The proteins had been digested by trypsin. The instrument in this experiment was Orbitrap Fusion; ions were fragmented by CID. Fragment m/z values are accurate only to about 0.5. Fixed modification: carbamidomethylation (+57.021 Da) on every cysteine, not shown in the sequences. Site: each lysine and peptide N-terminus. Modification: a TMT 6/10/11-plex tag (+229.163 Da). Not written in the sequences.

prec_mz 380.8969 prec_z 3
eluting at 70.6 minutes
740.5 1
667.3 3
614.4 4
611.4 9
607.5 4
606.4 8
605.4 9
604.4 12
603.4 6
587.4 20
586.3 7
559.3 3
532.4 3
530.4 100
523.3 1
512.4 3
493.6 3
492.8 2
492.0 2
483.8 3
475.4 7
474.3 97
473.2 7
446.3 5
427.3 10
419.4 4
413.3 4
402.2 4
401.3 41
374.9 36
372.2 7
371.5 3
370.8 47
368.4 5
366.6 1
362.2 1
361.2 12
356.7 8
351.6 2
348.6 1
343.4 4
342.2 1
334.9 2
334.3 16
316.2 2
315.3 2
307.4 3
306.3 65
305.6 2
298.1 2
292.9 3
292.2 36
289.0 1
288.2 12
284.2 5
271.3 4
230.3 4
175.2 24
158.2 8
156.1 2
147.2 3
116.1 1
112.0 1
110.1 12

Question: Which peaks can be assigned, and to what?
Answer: imm. H 110.1 | y1 175.2 | y2 288.2 | b3 2+ 306.3 | y5 2+ 334.3 | b1 361.2 | b1 13C 362.2 | b4 2+ 370.8 | parent-H2O 3+ 374.9 | y3 401.3 | y3 13C 402.2 | b5 2+ 427.3 | a2 446.3 | b2 474.3 | b2 13C 475.4 | b6 2+ 483.8 | y4-H2O 512.4 | y4 530.4 | b3 611.4 | y5 667.3 | b4 740.5

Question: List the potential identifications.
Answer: MIHEILR, 99%

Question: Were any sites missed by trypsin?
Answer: Zero missed sites.

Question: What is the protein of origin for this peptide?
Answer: Narbonolide/10-deoxymethynolide synthase PikA1 (PAPYR_8948, A0ABQ8U9J5), residues 6192 to 6198.

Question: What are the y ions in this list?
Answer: y1, y2, y3, y4 and y5.

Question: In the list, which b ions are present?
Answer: b1, b2, b3, b4, b5 and b6.